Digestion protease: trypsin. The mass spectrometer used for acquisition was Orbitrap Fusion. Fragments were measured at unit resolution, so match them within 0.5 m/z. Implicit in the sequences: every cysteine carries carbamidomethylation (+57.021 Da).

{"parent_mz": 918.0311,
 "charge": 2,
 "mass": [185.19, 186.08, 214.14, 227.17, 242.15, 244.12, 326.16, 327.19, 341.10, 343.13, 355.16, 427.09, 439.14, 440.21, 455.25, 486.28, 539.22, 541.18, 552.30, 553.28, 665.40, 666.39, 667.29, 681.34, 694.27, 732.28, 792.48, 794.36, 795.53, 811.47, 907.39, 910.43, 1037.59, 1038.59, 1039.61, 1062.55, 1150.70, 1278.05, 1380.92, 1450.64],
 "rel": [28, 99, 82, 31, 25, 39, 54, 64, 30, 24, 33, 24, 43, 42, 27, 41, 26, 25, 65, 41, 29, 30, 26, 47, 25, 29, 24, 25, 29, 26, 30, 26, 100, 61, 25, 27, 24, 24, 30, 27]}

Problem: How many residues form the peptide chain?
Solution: Residues: 16.

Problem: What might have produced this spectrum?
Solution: {"NVIQTEIPEVLLIEPK": "99%"}

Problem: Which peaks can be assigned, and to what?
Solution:
a2+: 186.08
b2+: 214.14
y2-NH3+: 227.17
y2+: 244.12
b3+: 327.19
y3-H2O+: 355.16
b4+: 455.25
y4+: 486.28
b5-NH3+: 539.22
y7+: 811.47
y9+: 1037.59
y9+ iso1: 1038.59
y10+: 1150.70
y12+: 1380.92